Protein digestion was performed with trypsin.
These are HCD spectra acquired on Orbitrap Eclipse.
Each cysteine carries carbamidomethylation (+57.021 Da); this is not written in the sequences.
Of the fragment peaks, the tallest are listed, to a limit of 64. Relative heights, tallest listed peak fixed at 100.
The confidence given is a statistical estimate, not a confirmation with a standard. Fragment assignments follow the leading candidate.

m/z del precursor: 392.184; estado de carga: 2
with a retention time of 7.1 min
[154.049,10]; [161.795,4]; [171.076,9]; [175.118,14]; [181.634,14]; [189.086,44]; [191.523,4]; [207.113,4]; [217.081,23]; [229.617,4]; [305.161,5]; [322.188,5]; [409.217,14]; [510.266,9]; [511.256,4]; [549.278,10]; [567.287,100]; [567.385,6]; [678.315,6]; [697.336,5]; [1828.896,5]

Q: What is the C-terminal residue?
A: Arginine, symbol R.

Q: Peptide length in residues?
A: Its length is 7 residues.

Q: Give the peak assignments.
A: 175.118 y1 +R | 322.188 y2 +F | 409.217 y3 +S | 510.266 y4 +T | 567.287 y5 +G | 217.081 b2 +SE | 305.161 y2-NH3 | 549.278 y5-H2O | 678.315 y6-H2O | 189.086 a2

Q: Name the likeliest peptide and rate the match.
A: SEGTSFR (confidence 99%)

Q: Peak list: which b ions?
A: b2.

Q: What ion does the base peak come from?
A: The ion observed at m/z 567.287 is y5. It represents the last 5 residues (GTSFR), charge 1+.